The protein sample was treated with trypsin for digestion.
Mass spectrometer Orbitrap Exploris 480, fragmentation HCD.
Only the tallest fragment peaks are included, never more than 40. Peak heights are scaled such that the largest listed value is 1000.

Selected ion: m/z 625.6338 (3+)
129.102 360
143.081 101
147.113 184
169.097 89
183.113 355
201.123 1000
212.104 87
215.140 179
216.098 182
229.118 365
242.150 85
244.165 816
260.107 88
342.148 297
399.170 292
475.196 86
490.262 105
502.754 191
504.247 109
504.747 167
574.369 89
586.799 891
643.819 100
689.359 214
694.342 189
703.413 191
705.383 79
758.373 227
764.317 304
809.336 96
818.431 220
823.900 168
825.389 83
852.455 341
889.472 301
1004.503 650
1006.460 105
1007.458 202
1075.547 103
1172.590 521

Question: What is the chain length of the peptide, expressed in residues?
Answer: Residues: 18.

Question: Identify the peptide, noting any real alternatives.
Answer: EVMGATNPAN[Deamidated]ADEGTIRK - very high

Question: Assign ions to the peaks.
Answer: 129.102 [y1-H2O+], 147.113 [y1+], 169.097 [int(PA)], 201.123 [a2+], 212.104 [int(NP)], 215.140 [int(TI)], 216.098 [int(TN)], 229.118 [b2+], 260.107 [int(MGA)], 342.148 [b3-H2O+], 399.170 [b4-H2O+], 502.754 [y9++], 574.369 [y5+], 586.799 [y11++], 643.819 [y12++], 694.342 [y13++], 703.413 [y6+], 758.373 [y15++], 818.431 [y7+], 823.900 [y16++], 889.472 [y8+], 1004.503 [y9+], 1075.547 [y10+], 1172.590 [y11+]

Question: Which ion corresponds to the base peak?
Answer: m/z 201.123 = a2+; the first 2 residues (EV), charge 1+, minus CO.

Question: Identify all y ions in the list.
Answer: y1, y5, y6, y7, y8, y9, y10, y11, y12, y13, y15 and y16.

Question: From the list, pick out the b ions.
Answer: b2.